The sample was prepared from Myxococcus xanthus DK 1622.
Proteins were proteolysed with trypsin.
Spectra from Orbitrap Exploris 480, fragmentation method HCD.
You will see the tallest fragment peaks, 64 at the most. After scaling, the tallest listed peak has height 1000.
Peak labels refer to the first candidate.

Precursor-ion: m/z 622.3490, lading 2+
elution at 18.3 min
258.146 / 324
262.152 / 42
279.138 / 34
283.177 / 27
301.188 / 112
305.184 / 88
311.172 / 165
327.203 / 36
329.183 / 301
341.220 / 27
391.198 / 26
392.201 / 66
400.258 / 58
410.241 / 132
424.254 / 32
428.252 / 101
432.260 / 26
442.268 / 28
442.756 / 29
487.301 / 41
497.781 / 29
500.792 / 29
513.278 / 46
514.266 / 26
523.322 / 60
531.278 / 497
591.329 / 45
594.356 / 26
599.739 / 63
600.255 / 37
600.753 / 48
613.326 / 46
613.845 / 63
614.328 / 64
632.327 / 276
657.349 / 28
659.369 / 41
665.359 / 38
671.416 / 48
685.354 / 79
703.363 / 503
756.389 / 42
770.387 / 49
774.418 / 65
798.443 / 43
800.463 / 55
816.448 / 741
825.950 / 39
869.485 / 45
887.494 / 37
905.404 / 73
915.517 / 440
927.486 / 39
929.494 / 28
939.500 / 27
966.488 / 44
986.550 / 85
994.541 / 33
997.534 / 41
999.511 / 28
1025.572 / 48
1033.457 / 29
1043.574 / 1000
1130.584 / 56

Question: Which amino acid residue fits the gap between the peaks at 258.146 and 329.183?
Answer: Gap: 71.037 | Match: alanine (A) | Residue mass: 71.037

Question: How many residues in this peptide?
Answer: The peptide is 13 residues long.

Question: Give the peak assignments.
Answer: 305.184 (y3), 531.278 (y5), 632.327 (y6), 703.363 (y7), 816.448 (y8), 915.517 (y9), 986.550 (y10), 1043.574 (y11), 258.146 (b3), 329.183 (b4), 428.252 (b5), 685.354 (y7-H2O), 798.443 (y8-H2O), 1025.572 (y11-H2O), 311.172 (b4-H2O), 410.241 (b5-H2O), 523.322 (b6-H2O), 301.188 (a4), 400.258 (a5), 327.203 (VGAV internal), 341.220 (GAVL internal)

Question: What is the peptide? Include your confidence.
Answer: {"TVGAVLATPEGTK": 0.99}

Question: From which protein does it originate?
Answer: Corrinoid adenosyltransferase (MXAN_5941, Q1CZU5), residues 66 to 78.

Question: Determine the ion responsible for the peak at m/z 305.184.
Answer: m/z 305.184, ion y3, the last 3 residues (GTK), charge 1+.

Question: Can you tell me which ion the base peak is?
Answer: The peak at m/z 1043.574 comes from y11, that is, the last 11 residues (GAVLATPEGTK), charge 1+.

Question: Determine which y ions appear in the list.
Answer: y3, y5, y6, y7, y8, y9, y10 and y11.